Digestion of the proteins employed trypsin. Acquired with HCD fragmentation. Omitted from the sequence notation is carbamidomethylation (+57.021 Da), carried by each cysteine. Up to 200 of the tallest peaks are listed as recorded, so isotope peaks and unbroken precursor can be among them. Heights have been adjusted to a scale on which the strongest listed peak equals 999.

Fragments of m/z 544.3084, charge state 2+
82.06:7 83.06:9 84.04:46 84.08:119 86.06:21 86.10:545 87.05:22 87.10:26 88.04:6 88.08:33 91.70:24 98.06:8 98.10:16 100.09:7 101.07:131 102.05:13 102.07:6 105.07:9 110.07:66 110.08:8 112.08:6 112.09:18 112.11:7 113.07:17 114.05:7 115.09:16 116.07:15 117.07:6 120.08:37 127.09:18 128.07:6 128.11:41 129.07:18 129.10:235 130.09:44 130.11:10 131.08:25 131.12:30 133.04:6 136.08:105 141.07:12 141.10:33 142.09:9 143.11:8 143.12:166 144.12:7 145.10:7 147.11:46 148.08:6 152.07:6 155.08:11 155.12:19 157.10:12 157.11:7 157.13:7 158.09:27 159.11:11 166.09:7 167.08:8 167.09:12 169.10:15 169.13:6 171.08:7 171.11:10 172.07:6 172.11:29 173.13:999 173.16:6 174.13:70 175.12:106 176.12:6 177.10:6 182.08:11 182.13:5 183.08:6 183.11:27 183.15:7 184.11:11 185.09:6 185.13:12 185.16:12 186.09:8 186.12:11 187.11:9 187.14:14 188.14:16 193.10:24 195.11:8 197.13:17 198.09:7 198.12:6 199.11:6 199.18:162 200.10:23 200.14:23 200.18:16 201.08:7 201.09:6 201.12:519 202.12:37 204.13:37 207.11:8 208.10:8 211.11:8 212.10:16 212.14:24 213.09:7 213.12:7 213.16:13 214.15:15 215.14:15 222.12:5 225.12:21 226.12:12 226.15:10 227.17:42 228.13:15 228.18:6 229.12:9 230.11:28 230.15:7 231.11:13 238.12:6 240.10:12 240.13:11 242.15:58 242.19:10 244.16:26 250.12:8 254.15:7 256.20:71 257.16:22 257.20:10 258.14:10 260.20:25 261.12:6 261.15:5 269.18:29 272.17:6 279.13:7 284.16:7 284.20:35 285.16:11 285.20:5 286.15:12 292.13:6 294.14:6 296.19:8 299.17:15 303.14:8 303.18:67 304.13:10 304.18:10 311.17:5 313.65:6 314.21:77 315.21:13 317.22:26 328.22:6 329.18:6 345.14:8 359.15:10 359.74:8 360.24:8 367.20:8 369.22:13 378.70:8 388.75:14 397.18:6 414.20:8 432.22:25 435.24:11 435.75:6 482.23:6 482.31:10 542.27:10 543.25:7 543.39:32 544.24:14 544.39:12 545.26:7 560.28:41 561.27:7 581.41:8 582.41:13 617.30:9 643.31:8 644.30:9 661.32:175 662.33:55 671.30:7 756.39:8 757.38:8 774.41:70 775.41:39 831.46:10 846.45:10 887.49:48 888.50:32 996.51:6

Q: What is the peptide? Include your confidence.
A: {"TVIITQEQR": "very high"}

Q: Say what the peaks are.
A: 84.04 -> immonium E-H2O, 86.10 -> immonium L/I, 87.10 -> immonium L/I isotope, 101.07 -> immonium Q, 102.05 -> immonium E, 102.07 -> immonium Q isotope, 112.09 -> immonium R-NH3, 157.11 -> y1-H2O, 158.09 -> y1-NH3, 173.13 -> a2, 174.13 -> a2 isotope, 175.12 -> y1, 176.12 -> y1 isotope, 183.11 -> b2-H2O, 185.16 -> int. VI-CO, 187.14 -> int. IT-CO, 197.13 -> int. IT-H2O, 199.18 -> int. II-CO, 200.18 -> int. II-CO isotope, 201.12 -> b2, 202.12 -> b2 isotope, 212.10 -> int. TQ-H2O, 213.16 -> int. VI, 215.14 -> int. IT, 227.17 -> int. II, 228.18 -> int. II isotope, 230.11 -> int. TQ, 286.15 -> y2-NH3, 296.19 -> b3-H2O, 303.18 -> y2, 304.18 -> y2 isotope, 314.21 -> b3, 315.21 -> b3 isotope, 359.15 -> int. TQE, 378.70 -> y6-H2O++, 414.20 -> y3-H2O, 432.22 -> y3, 435.24 -> y7-H2O++, 435.75 -> y7-H2O++ isotope, 542.27 -> y4-H2O, 560.28 -> y4, 561.27 -> y4 isotope, 643.31 -> y5-H2O, 644.30 -> y5-NH3, 661.32 -> y5, 662.33 -> y5 isotope, 756.39 -> y6-H2O, 757.38 -> y6-NH3, 774.41 -> y6, 775.41 -> y6 isotope, 887.49 -> y7, 888.50 -> y7 isotope

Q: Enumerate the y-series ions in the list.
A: y1, y2, y3, y4, y5, y6 and y7.

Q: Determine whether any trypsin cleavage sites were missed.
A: Zero.